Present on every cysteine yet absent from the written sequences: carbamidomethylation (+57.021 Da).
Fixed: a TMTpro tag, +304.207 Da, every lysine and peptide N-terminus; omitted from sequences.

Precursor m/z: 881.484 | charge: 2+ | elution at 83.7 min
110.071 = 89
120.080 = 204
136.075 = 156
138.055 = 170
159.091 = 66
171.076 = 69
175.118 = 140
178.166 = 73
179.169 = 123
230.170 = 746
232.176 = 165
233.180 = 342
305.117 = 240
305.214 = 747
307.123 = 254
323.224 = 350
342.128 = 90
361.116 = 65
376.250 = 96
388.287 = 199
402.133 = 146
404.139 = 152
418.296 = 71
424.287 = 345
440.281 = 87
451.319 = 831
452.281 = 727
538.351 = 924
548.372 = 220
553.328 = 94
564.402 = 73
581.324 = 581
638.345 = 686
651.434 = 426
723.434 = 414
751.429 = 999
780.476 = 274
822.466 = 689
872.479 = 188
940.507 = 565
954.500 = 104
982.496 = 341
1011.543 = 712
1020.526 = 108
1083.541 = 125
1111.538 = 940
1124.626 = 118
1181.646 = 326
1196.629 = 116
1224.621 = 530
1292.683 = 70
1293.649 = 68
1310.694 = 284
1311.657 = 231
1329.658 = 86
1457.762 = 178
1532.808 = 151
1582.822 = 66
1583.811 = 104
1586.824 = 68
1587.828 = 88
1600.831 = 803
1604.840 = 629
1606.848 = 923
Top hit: FEGIACEISK [99%]
Elemental formula: C66[13C]14H130N14[15N]4O23S | Cleavages seen: 9 of 9 | Order taken from the database: none
Fragment matches: 120.080 = imm(F), 305.214 = cleaved tag, 361.116 = int(ACE), 424.287 = a1, 451.319 = y1, 452.281 = b1, 538.351 = y2, 553.328 = a2, 581.324 = b2, 638.345 = b3, 651.434 = y3, 723.434 = a4, 751.429 = b4, 780.476 = y4, 822.466 = b5, 872.479 = precursor-H2O++, 940.507 = y5, 954.500 = a6, 982.496 = b6, 1011.543 = y6, 1083.541 = a7, 1111.538 = b7, 1124.626 = y7, 1181.646 = y8, 1196.629 = a8, 1224.621 = b8, 1292.683 = y9-H2O, 1293.649 = b9-H2O, 1310.694 = y9, 1311.657 = b9

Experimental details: The sample was taken from Homo sapiens. Cleavage enzyme: trypsin. Instrument: Orbitrap Exploris 480; fragmentation: HCD.